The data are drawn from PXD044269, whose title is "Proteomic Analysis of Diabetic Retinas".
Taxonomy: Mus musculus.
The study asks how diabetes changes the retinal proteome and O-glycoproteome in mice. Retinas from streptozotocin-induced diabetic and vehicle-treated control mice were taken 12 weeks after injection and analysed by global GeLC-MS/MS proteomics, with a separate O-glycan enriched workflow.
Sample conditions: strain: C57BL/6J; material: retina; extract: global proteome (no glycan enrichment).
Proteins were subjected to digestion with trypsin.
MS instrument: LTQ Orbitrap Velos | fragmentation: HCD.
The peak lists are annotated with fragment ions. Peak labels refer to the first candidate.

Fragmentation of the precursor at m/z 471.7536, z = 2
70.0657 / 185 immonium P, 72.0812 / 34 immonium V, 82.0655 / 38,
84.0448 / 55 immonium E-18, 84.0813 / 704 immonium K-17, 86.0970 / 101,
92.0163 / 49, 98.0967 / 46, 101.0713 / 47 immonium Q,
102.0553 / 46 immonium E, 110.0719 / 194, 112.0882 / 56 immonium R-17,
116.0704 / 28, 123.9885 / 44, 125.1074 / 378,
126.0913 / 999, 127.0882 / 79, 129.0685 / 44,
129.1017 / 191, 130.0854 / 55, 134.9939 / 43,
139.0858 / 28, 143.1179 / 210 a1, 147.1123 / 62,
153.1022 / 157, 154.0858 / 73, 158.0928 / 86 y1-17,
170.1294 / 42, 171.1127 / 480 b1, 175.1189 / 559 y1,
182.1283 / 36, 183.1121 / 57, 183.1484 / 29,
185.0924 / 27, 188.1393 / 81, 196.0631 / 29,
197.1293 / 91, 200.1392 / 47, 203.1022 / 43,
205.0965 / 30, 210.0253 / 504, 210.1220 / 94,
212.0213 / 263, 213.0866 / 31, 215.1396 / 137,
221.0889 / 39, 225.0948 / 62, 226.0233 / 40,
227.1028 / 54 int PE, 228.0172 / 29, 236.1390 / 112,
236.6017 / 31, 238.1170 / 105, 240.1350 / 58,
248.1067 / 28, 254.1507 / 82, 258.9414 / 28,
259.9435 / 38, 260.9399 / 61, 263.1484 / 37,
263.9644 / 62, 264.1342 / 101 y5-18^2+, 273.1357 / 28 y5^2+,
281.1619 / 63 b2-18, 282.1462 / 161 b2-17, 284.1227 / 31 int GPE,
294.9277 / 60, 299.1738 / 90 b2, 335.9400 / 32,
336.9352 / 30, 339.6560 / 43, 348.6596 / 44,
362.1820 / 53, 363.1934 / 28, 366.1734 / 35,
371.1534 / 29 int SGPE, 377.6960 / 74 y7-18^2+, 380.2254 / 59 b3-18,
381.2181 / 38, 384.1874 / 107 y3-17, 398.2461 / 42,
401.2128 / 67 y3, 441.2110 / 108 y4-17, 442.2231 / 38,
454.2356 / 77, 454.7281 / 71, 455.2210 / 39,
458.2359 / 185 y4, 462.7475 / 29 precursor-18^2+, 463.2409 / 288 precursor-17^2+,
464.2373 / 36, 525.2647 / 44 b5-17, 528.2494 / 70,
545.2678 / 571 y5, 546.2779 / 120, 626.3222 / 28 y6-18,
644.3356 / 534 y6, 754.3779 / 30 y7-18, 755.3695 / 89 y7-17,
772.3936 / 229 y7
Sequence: (+42.01)-KQVSGPER
Match probability: 0.90
Modifications: acetylation on the N-terminus
Chemical formula: C39H67N13O14
Calculated mass: 941.4930 Da
Cleavages seen: 6 of 7
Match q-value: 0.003
Protein: Alpha-crystallin B chain (Cryab, P23927)